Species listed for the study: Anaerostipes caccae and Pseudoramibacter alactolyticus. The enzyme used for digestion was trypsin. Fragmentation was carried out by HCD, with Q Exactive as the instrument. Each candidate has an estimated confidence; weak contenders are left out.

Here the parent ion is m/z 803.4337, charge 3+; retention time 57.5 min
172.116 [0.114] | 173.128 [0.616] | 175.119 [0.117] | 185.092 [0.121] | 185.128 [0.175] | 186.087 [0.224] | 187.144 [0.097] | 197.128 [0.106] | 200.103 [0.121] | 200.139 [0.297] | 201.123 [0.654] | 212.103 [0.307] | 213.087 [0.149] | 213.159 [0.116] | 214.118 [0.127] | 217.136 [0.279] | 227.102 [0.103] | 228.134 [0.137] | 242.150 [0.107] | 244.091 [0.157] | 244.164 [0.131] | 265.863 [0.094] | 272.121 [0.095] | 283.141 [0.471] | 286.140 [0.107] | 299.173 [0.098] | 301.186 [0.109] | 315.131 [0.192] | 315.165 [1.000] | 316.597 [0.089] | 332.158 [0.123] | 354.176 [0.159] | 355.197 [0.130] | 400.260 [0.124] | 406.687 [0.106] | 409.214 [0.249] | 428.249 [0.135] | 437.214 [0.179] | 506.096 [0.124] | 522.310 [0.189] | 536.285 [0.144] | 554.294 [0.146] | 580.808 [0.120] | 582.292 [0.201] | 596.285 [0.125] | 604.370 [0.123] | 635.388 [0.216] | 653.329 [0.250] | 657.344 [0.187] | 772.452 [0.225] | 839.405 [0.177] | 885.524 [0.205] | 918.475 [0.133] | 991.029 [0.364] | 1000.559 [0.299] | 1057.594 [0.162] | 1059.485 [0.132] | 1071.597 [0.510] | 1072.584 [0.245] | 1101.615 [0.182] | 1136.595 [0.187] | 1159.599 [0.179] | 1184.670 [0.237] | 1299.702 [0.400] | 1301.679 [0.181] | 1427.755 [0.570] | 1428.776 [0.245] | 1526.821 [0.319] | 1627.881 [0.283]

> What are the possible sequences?
TVNLPNAATVQDIADIHLLAYR, 99%

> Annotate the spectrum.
{"173.128": "a2", "175.119": "y1", "185.128": "internal IA", "186.087": "internal NA", "200.139": "internal NL-CO", "201.123": "b2", "212.103": "internal PN", "214.118": "internal VN", "228.134": "internal NL", "244.091": "internal QD", "283.141": "internal PNA", "315.165": "b3", "354.176": "internal PNAA", "409.214": "y3", "428.249": "b4", "437.214": "internal ADIH", "522.310": "y4", "554.294": "internal PNAATV", "635.388": "y5", "772.452": "y6", "885.524": "y7", "991.029": "y18^2", "1000.559": "y8", "1071.597": "y9", "1184.670": "y10", "1299.702": "y11", "1427.755": "y12", "1526.821": "y13", "1627.881": "y14"}

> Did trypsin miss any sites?
No missed sites.

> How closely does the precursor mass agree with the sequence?
The expected m/z is 803.4359, making the error -2.8 ppm.

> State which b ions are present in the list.
b2, b3 and b4.